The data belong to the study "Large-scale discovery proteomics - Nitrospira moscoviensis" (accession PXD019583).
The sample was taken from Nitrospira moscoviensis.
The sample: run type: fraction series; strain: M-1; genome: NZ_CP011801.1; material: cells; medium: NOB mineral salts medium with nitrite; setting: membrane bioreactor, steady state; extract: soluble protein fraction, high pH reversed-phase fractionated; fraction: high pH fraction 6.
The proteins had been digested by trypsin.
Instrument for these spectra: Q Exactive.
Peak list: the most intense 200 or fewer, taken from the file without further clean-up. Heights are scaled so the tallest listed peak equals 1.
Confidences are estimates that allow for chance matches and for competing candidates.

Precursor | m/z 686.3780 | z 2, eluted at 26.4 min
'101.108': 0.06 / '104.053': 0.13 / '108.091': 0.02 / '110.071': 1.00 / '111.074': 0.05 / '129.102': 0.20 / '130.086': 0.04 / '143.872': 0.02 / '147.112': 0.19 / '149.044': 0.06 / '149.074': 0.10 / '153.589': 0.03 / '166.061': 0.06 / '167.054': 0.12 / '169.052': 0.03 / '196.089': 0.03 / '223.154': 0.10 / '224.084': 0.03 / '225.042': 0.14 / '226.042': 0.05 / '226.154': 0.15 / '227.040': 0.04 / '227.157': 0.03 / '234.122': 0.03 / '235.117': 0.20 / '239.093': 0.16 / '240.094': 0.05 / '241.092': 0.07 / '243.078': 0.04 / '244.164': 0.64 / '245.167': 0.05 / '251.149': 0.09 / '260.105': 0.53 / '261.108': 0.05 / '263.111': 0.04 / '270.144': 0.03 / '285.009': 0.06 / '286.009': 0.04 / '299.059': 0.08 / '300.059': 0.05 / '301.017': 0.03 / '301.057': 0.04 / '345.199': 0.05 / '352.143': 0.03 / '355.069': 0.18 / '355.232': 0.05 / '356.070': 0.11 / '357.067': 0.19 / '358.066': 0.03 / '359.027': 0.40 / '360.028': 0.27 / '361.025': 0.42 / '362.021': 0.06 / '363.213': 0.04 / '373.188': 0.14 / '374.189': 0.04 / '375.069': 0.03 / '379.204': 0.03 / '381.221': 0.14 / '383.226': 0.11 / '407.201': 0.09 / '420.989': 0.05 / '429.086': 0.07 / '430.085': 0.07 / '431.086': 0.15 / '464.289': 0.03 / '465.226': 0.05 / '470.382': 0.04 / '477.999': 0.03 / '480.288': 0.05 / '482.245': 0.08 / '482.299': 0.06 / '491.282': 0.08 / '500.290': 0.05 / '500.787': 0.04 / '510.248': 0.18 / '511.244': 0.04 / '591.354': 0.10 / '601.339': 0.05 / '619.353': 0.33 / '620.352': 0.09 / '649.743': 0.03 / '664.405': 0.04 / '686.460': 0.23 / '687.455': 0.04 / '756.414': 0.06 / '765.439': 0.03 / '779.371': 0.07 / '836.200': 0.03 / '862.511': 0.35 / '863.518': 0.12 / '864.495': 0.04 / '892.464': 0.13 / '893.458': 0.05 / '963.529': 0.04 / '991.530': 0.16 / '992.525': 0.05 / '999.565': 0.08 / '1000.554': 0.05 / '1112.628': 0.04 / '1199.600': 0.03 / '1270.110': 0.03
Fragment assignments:
| m/z | ion |
|---|---|
| 147.112 | y1 +K |
| 244.164 | y2 +P |
| 381.221 | y3 +H |
| 480.288 | y4 +V |
| 664.405 | y6 +AI |
| 383.226 | y7++ +T |
| 862.511 | y8 +P |
| 999.565 | y9 +H |
| 500.290 | y9++ |
| 260.105 | b2 +MQ |
| 373.188 | b3 +I |
| 510.248 | b4 +H |
| 779.371 | b7 +PTA |
| 892.464 | b8 +I |
| 991.530 | b9 +V |
| 129.102 | y1-H2O |
| 130.086 | y1-NH3 |
| 226.154 | y2-H2O |
| 363.213 | y3-H2O |
| 491.282 | y9-H2O++ |
| 243.078 | b2-NH3 |
| 345.199 | a3 |
| 223.154 | int(IH-CO) |
| 235.117 | int(HP) |
| 251.149 | int(IH) |
| 270.144 | int(PTA) |
| 379.204 | int(QIH) |
| 407.201 | int(HPTA) |
| 619.353 | int(PTAIVH) |
| 101.108 | imm(K) |
| 104.053 | imm(M) |
| 110.071 | imm(H) |
| 111.074 | imm(H) iso1 |
| 227.157 | y2-H2O iso1 |
| 245.167 | y2 iso1 |
| 261.108 | b2 iso1 |
| 374.189 | b3 iso1 |
| 500.787 | y9++ iso1 |
| 620.352 | int(PTAIVH) iso1 |
| 863.518 | y8 iso1 |
| 992.525 | b9 iso1 |
Proposed sequence: MQIHPTAIVHPK (high)
Calculated monoisotopic mass: 1370.7493 Da; Matched intensity: 56%; Protein: Acyl-[acyl-carrier-protein]--UDP-N-acetylglucosamine O-acyltransferase (lpxA, A0A0K2GG54); Residues: 1-12; Protein's organism: Nitrospira moscoviensis; Order not shown by the fragments: M1-Q2